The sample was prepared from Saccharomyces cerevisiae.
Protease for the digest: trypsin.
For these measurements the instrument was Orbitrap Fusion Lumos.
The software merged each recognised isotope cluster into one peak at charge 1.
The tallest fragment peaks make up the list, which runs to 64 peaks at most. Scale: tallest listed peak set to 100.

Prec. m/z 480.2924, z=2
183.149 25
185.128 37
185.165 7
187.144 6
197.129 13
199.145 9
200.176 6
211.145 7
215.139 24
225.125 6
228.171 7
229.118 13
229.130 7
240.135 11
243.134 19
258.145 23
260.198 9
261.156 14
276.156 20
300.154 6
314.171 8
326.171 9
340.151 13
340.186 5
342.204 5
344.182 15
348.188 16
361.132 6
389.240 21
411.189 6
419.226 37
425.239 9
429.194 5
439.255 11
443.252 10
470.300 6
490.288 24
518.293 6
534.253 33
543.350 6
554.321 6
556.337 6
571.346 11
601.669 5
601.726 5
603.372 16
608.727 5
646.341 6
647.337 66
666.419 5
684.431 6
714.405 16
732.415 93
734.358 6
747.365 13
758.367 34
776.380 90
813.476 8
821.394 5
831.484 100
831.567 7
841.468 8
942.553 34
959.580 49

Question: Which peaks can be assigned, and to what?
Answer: 276.156 [y2 +EK], 389.240 [y3 +L], 490.288 [y4 +T], 603.372 [y5 +I], 732.415 [y6 +E], 831.484 [y7 +V], 228.171 [b2 +KV], 470.300 [b4 +EI], 571.346 [b5 +T], 684.431 [b6 +L], 813.476 [b7 +E], 258.145 [y2-H2O], 714.405 [y6-H2O], 211.145 [b2-NH3], 340.186 [b3-NH3], 554.321 [b5-NH3], 666.419 [b6-H2O], 200.176 [a2], 543.350 [a5], 959.580 [precursor], 326.171 [EIT-H2O internal], 342.204 [VEI internal], 344.182 [EIT internal], 443.252 [VEIT internal]

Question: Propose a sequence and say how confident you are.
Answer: KVEITLEK
Conf.: very strong

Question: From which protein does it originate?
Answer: Protein ERP2 (ERP2, P39704), residues 116 to 123; it is shared, with other genes numbering 1.

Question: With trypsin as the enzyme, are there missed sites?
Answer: 1 missed: after K1.